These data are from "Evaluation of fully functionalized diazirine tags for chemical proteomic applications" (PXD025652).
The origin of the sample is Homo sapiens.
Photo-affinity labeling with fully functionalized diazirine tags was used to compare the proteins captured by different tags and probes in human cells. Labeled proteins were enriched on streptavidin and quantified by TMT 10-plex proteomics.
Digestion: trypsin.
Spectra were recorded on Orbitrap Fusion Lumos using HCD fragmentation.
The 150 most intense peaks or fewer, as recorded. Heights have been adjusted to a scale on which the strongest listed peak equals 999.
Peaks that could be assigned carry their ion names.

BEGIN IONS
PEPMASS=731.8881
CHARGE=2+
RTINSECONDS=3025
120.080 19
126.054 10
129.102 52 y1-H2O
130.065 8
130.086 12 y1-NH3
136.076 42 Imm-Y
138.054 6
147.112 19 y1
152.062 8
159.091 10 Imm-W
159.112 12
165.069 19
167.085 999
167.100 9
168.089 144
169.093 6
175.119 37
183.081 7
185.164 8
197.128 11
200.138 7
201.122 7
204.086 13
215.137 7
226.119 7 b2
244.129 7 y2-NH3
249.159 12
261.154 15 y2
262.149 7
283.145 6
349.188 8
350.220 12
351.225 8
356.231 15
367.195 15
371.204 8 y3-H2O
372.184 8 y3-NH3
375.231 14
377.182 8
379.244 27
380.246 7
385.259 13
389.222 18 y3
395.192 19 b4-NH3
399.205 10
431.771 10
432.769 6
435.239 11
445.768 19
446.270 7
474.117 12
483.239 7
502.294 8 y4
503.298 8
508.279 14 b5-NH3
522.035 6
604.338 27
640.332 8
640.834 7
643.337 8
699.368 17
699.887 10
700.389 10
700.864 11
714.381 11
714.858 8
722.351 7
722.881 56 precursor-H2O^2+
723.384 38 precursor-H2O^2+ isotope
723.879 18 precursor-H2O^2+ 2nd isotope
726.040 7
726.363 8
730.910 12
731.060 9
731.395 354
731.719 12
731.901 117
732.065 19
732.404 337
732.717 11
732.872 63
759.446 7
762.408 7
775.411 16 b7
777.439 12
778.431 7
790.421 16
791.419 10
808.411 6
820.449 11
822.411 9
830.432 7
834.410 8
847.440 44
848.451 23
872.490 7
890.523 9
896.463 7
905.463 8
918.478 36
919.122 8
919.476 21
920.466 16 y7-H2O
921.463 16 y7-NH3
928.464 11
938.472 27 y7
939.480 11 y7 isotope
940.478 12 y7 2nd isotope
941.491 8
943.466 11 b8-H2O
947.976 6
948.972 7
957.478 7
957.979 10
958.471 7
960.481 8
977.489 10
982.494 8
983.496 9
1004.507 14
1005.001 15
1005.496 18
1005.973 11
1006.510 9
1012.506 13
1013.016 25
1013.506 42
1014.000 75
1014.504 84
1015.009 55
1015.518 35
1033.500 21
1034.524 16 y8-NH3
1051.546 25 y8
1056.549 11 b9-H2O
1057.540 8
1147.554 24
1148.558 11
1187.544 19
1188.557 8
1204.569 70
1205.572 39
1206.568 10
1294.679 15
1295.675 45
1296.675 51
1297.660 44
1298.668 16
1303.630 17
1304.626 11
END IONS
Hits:
- QPSVIYSWIQNK - strong
PTMs: none; Calculated mass: 1461.7616 Da; Precursor error: +0.0 ppm; Intensity explained: 12%; Bonds covered: 8 of 11; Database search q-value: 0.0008; Species: Homo sapiens; Order not shown by the fragments: Q1-P2, S3-V4, Y6-S7
Further peaks fit a co-eluting peptide: HKIPVMALVGNDAGWTQISR (3+), giving 175.119 [y1], 262.149 [y2], 375.231 [y3], 379.244 [b3], 604.338 [y5], 777.439 [b7], 790.421 [y6], 847.440 [y7], 890.523 [b8], 918.478 [y8], 1033.500 [y9], 1204.569 [y11], 1303.630 [y12]